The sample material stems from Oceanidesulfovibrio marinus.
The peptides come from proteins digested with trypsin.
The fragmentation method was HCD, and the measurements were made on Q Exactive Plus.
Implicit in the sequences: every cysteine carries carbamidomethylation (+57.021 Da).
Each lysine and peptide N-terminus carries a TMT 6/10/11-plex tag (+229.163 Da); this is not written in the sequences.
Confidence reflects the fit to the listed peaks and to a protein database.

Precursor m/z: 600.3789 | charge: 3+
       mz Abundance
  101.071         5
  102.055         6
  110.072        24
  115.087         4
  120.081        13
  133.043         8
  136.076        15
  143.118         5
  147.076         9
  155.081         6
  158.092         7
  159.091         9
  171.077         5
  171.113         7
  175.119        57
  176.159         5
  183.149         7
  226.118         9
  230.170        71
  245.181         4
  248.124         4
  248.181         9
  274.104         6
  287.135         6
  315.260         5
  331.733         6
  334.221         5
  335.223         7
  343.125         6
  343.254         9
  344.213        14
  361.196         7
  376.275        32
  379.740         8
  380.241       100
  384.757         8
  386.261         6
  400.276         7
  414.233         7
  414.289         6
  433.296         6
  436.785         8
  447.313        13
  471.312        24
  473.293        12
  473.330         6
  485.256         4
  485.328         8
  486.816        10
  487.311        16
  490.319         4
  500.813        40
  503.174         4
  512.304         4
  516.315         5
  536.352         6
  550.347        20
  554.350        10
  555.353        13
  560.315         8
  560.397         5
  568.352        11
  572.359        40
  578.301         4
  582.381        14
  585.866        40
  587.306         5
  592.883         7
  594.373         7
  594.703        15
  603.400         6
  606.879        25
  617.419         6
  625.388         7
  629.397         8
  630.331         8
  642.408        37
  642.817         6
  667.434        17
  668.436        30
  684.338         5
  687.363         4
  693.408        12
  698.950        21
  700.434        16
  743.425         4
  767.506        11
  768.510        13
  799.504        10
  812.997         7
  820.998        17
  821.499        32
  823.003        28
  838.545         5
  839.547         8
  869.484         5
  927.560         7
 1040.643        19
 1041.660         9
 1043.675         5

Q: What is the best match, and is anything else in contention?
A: KGDLQVALLVER
Certainty: secure, 99%
Other contenders: nothing close

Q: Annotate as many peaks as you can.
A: 101.071 imm Q | 102.055 imm E | 158.092 y(1)-NH3+ | 175.119 y(1)+ | 230.170 whole tag | 287.135 y(2)-NH3+ | 380.241 b(3)++ | 436.785 b(4)++ | 500.813 b(5)++ | 516.315 y(4)+ | 550.347 b(6)++ | 585.866 b(7)++ | 594.373 prec-H2O+++ | 594.703 prec-NH3+++ | 629.397 y(5)+ | 642.408 b(8)++ | 698.950 b(9)++ | 700.434 y(6)+ | 799.504 y(7)+ | 812.997 b(11)++ | 927.560 y(8)+ | 1040.643 y(9)+

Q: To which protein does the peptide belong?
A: CheW-like domain-containing protein (DQK91_12885, A0A6P1ZEH9), residues 232 to 243.

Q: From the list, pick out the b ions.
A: b3, b4, b5, b6, b7, b8, b9 and b11.

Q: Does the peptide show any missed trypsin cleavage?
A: No cut occurred after K1, so the count is 1.